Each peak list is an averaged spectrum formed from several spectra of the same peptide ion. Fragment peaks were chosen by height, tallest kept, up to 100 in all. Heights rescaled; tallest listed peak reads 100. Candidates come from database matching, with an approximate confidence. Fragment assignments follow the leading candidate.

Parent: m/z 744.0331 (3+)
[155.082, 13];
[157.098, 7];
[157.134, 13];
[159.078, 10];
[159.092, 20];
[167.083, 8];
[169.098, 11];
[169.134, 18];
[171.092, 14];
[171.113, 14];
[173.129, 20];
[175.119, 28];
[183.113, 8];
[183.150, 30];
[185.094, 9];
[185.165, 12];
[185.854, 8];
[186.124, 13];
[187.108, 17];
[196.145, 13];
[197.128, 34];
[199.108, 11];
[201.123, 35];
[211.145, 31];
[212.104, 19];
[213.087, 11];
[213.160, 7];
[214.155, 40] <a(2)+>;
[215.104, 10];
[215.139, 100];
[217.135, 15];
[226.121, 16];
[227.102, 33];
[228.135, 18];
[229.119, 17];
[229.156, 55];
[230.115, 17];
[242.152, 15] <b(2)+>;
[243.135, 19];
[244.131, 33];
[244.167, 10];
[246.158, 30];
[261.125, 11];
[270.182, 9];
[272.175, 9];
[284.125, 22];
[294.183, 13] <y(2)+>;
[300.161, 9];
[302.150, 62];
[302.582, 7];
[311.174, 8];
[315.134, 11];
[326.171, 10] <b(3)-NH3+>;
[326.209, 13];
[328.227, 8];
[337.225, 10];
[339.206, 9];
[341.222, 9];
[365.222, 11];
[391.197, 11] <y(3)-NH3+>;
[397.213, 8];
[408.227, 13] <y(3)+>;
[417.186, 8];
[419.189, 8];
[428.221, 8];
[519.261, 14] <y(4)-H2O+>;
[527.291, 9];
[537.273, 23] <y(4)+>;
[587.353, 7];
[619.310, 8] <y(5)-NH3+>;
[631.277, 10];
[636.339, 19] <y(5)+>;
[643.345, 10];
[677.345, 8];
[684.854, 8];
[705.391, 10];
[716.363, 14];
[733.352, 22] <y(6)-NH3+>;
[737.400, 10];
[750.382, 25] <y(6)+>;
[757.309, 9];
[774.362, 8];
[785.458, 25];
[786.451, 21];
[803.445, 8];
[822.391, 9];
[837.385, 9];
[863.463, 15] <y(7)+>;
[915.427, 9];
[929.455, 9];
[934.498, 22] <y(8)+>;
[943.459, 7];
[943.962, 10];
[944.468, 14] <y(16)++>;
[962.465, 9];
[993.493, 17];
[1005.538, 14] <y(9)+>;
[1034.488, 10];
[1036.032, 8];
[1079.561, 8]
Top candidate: QITGN(mmts)YYPELAALNVENFK, 99%
Modified residues: methylthio (MMTS) blocking on N5 | Chemical formula: C101H152N24O31S | Protein match: Outer membrane protein TolC (tolC, P02930) | Protein positions: 206-224 | Order taken from the database: Q1-I2, G4-L10, F18-K19

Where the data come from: Source species: Escherichia coli. These are HCD spectra.